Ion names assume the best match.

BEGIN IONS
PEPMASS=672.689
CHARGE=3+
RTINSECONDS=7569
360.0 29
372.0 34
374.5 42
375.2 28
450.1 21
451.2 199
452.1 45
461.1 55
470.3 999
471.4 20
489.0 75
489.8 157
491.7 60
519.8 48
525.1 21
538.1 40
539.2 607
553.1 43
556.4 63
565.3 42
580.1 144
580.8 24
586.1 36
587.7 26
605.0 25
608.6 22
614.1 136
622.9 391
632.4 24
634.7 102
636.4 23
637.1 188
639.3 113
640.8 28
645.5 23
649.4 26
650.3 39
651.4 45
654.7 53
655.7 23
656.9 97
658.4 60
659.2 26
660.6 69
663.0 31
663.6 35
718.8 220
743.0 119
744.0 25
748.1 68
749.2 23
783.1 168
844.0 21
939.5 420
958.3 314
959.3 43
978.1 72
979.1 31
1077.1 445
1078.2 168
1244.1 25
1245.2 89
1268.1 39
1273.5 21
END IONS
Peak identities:
y1 451.2
y2 580.1
y3 743.0
y5 939.5
y5++ 470.3
y6++ 519.8
b5 978.1
b5++ 489.8
b6 1077.1
b6++ 539.2
b7++ 587.7
b8 1273.5
b8++ 637.1
b9++ 718.8
b10++ 783.1
y8-H2O++ 639.3
y1 isotope 452.1
y3 isotope 744.0
b5 isotope 979.1
b6 isotope 1078.2
Assignment: [TMTpro]-DWDQEVPVYEK[TMTpro]
Match probability: 0.99
Elemental formula: C80[13C]14H140N16[15N]4O28; Theoretical neutral mass: 2015.0497 Da; Intensity explained: 62%; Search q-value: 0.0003; Residues the ladder does not order: D1-E5

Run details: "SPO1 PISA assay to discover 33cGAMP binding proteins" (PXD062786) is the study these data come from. Species: Bacillus phage SPO1. Recorded for this sample: material: phage-infected cell lysate; extract: soluble protein after heat treatment (PISA); multiplexed conditions: buffer control, 3′3′-cGAMP 200 µM, 3′3′-cGG 200 µM; heat gradient 48–58 °C. Proteins were digested with trypsin. Instrument = Orbitrap Eclipse; fragmentation = CID. The fragment scans are low resolution (about ±0.5 m/z).